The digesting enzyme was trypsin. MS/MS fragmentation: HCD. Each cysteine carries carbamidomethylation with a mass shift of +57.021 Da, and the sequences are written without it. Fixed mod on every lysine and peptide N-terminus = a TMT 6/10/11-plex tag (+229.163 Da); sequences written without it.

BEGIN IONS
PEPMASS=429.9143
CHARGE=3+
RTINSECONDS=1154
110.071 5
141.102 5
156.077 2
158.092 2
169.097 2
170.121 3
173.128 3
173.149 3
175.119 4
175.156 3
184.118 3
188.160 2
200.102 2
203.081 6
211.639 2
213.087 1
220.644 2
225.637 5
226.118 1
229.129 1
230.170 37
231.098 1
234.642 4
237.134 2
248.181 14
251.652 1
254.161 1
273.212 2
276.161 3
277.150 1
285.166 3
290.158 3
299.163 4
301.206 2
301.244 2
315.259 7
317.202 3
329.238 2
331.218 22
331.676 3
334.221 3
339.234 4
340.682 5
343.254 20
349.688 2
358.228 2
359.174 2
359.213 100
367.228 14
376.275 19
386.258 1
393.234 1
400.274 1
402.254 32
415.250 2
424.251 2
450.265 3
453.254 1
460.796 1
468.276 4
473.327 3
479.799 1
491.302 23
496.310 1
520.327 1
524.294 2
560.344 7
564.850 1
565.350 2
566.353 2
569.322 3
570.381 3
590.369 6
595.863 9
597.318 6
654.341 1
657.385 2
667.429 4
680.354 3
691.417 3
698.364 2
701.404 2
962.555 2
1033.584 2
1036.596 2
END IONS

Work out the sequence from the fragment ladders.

Precursor m/z = 429.9143, charge = 3+, neutral mass = 1286.721 Da.

y-ion series, C-terminus onward, starting at 19.018 (water plus a proton):
y1 376.275: +357.257 = K(+229.16)
y2 491.302: +115.027 = D
y3 590.369: +99.067 = V
y4 691.417: +101.048 = T
The gap from the last y ion to the whole peptide (MH+) is 596.31, which corresponds to a stretch of undetermined residues

The b ions, taken from the N-terminus, build up from a proton (1.007):
b1 367.228: +366.221 = H with the terminal +229.16
b2 468.276: +101.048 = T
b3 597.318: +129.042 = E
b4 698.364: +101.046 = T
Step from the last b ion to MH+ less water: 571.35 = a stretch of undetermined residues

HTETVDK is the matched peptide, and its calculated mass is 1286.724 Da.

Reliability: firm
Matched peaks: immonium H 110.071, b1++ 184.118, b2-H2O++ 225.637, intact tag 230.170, b2++ 234.642, b3-H2O++ 290.158, b3++ 299.163, a1 339.234, b4-H2O++ 340.682, b4++ 349.688, b1 367.228, y1 376.275, b2-H2O 450.265, b2 468.276, y2 491.302, a3 569.322, y3 590.369, b3 597.318, b4-H2O 680.354, y4 691.417, b4 698.364